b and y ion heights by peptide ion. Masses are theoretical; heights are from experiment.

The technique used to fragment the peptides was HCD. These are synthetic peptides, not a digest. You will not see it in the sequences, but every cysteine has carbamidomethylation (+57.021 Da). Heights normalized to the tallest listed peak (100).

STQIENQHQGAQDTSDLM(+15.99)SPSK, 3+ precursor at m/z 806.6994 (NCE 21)
994.93;100 = y18++ / 801.37;98 = b7 /
1051.48;86 = y19++ / 930.41;49 = y17++ /
317.15;37 = b3 / 880.41;30 = y8 /
430.23;28 = b4 / 1096.48;25 = y10 /
1115.51;25 = y20++ / 809.36;21 = y15++ /
661.81;19 = b12++ / 769.85;19 = b14++ /
981.46;19 = y9 / 189.09;18 = b2 /
719.32;18 = b13++ / 793.38;18 = y7 /
559.27;14 = b5 / 612.77;12 = y11++ /
331.20;11 = y3 / 418.23;11 = y4 /
597.78;11 = b11++ / 678.35;11 = y6 /
873.39;11 = y16++ / 565.27;9 = y5 /
1224.54;9 = y11 / 740.83;7 = y14++ /
1194.55;7 = b11 / 813.36;5 = b15++ /
870.87;5 = b16++ / 1000.93;5 = b18++ /
491.23;4 = y9++ / 562.26;4 = b10++ /
648.29;4 = y12++ / 673.32;4 = b6 /
927.42;4 = b17++ / 1044.45;4 = b19++ /
1066.49;4 = b9 / 1352.60;4 = y13 /
533.75;2 = b9++ / 676.80;2 = y13++ /
938.43;2 = b8 / 1123.51;2 = b10

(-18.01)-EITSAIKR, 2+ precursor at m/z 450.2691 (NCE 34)
574.37;100 = y5 / 487.34;83 = y4 /
338.21;62 = y6++ / 416.30;61 = y3 /
675.41;58 = y6 / 287.69;54 = y5++ /
175.12;47 = y1 / 303.21;43 = y2 /
326.17;37 = b3 / 244.17;15 = y4++ /
225.12;12 = b2 / 413.20;5 = b4 /
484.24;3 = b5 / 394.75;2 = y7++

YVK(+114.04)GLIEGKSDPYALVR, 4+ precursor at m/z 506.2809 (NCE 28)
458.31;100 = y4 / 387.27;52 = y3 /
701.37;50 = b12++ / 652.85;43 = b11++ /
675.38;31 = b5 / 617.82;29 = y11++ /
718.42;22 = y6 / 274.19;20 = y2 /
553.30;15 = y10++ / 674.37;14 = y12++ /
175.12;11 = y1 / 621.37;11 = y5 /
359.72;10 = y6++ / 782.90;10 = b13++ /
788.47;10 = b6 / 920.48;10 = y8 /
587.33;9 = y15+++ / 263.14;8 = b2 /
505.28;8 = b3 / 833.45;8 = y7 /
194.14;4 = y3++ / 229.66;4 = y4++ /
524.79;4 = y9++ / 595.33;4 = b10++ /
818.42;4 = b14++ / 917.51;4 = b7 /
506.62;3 = y14+++ / 562.30;3 = b4 /
759.42;3 = y14++ / 394.74;2 = b6++ /
551.82;2 = b9++

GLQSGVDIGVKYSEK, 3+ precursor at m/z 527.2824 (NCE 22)
641.34;100 = y12++ / 705.37;72 = y13++ /
597.82;28 = y11++ / 171.11;18 = b2 /
527.80;17 = b11++ / 299.17;11 = b3 /
462.26;11 = y8++ / 519.78;8 = y9++ /
386.20;5 = b4 / 569.31;5 = y10++ /
810.44;3 = y7 / 654.35;1 = y5

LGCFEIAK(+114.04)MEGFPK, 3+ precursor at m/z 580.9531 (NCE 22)
814.38;100 = y13++ / 785.87;56 = y12++ /
708.34;45 = y6 / 705.86;38 = y11++ /
511.26;31 = y8++ / 475.74;30 = y7++ /
244.17;27 = y2 / 577.30;26 = y5 /
448.26;19 = y4 / 720.34;19 = b6 /
171.11;18 = b2 / 607.25;18 = b5 /
567.80;17 = y9++ / 331.14;15 = b3 /
791.38;14 = b7 / 632.32;10 = y10++ /
950.48;10 = y7 / 517.26;9 = b8++ /
1021.51;8 = y8 / 391.23;5 = y3 /
647.30;5 = b10++ / 749.35;5 = b12++ /
1033.51;4 = b8 / 147.11;3 = y1 /
354.67;3 = y6++ / 478.21;3 = b4 /
1134.60;3 = y9 / 582.78;2 = b9++ /
675.81;2 = b11++ / 1263.64;1 = y10

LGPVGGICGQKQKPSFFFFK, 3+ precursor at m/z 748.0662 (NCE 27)
938.48;100 = y16++ / 939.47;70 = b10 /
909.97;26 = y15++ / 919.47;21 = y7 /
988.02;21 = y17++ / 1065.05;14 = y19++ /
824.92;12 = y13++ / 1036.54;12 = y18++ /
367.23;11 = b4 / 268.17;9 = b3 /
424.26;8 = b5 / 662.36;8 = b13++ /
881.46;6 = y14++ / 147.11;5 = y1 /
171.11;5 = b2 / 294.18;5 = y2 /
744.90;5 = y12++ / 441.25;3 = y3 /
588.32;3 = y4 / 901.47;3 = b17++ /
975.01;3 = b18++ / 1047.57;3 = y8 /
481.28;2 = b6 / 652.36;2 = y10++

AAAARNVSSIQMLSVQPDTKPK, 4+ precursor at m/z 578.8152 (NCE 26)
724.06;100 = y20+++ / 685.39;43 = y6 /
686.37;26 = y12++ / 622.34;22 = y11++ /
747.74;22 = y21+++ / 143.08;21 = b2 /
786.43;18 = y14++ / 828.43;16 = b9 /
535.29;13 = b11++ / 829.94;13 = y15++ /
556.82;12 = y10++ / 244.17;10 = y2 /
999.55;10 = y9 / 700.38;9 = y19+++ /
813.45;9 = y7 / 941.52;9 = b10 /
147.11;7 = y1 / 343.20;7 = y6++ /
500.28;7 = y9++ / 371.20;6 = b8++ /
473.31;6 = y4 / 555.30;6 = b6 /
654.37;6 = b7 / 741.40;6 = b8 /
214.12;4 = b3 / 327.69;4 = b7++ /
600.81;4 = b12++ / 742.91;4 = y13++ /
912.51;4 = y8 / 1069.57;4 = b11 /
676.70;3 = y18+++ / 814.43;3 = b16++ /
1112.63;3 = y10

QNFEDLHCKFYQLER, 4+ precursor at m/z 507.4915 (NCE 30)
465.24;100 = y10+++ / 417.25;90 = y3 /
572.28;77 = y8++ / 640.81;73 = y9++ /
503.58;63 = y11+++ / 595.62;63 = y13+++ /
427.55;60 = y9+++ / 545.30;60 = y4 /
708.37;49 = y5 / 754.87;44 = y11++ /
546.60;38 = y12+++ / 855.44;36 = y6 /
175.12;30 = y1 / 304.16;29 = y2 /
819.39;24 = y12++ / 697.36;20 = y10++ /
428.22;17 = y6++ / 892.92;11 = y13++ /
492.27;10 = y7++ / 983.53;8 = y7 /
1143.56;8 = y8 / 442.70;5 = b7++ /
243.11;4 = b2 / 354.69;2 = y5++

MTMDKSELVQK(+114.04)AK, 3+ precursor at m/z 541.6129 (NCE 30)
746.40;100 = y12++ / 695.87;68 = y11++ /
588.35;54 = y4 / 460.29;27 = y3 /
687.41;27 = y5 / 233.10;23 = b2 /
630.35;22 = y10++ / 936.42;22 = b8 /
572.84;18 = y9++ / 1016.57;18 = y8 /
823.33;13 = b7 / 800.50;12 = y6 /
218.15;10 = y2 / 929.54;6 = y7 /
147.11;5 = y1 / 468.71;5 = b8++ /
344.21;4 = y5++ / 294.68;3 = y4++ /
1035.48;3 = b9 / 412.17;2 = b7++ /
479.16;2 = b4 / 1259.70;2 = y10

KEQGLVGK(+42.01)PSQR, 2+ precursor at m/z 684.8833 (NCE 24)
714.39;100 = y6 / 487.26;64 = y4 /
813.46;63 = y7 / 655.38;56 = b6 /
556.31;44 = b5 / 882.50;43 = b8 /
1111.62;32 = y10 / 983.56;27 = y9 /
620.84;25 = y11++ / 1240.66;24 = y11 /
175.12;8 = y1 / 657.37;8 = y5 /
258.14;7 = b2 / 1194.65;7 = b11 /
926.54;6 = y8

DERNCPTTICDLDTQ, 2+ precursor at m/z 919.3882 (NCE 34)
1362.54;100 = b11 / 147.08;89 = y1 /
248.12;79 = y2 / 1590.65;52 = b13 /
1087.48;49 = b9 / 974.40;42 = b8 /
675.25;39 = b5 / 1247.51;24 = b10 /
1475.63;22 = b12 / 873.35;20 = b7 /
515.22;16 = b4 / 401.18;15 = b3 /
363.15;7 = y3 / 487.70;4 = b8++ /
751.29;4 = y6 / 772.30;4 = b6 /
1691.70;4 = b14 / 846.35;3 = b14++ /
245.08;2 = b2 / 476.24;2 = y4

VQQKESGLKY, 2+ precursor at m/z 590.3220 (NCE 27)
952.51;100 = y8 / 228.13;84 = b2 /
870.47;81 = b8 / 499.79;48 = b9++ /
310.18;42 = y2 / 824.45;35 = y7 /
540.79;33 = y9++ / 696.36;22 = y6 /
567.31;21 = y5 / 356.19;15 = b3 /
613.33;11 = b5 / 757.38;10 = b7 /
182.08;9 = y1 / 476.76;8 = y8++ /
700.36;6 = b6 / 480.28;5 = y4 /
998.56;5 = b9 / 423.26;4 = y3 /
1080.57;4 = y9

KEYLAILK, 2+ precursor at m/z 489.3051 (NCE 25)
849.51;100 = y7 / 720.47;61 = y6 /
718.41;43 = b6 / 147.11;40 = y1 /
831.50;31 = b7 / 260.20;21 = y2 /
605.33;15 = b5 / 557.40;8 = y5 /
258.14;6 = b2 / 373.28;6 = y3 /
444.32;4 = y4 / 534.29;4 = b4 /
421.21;3 = b3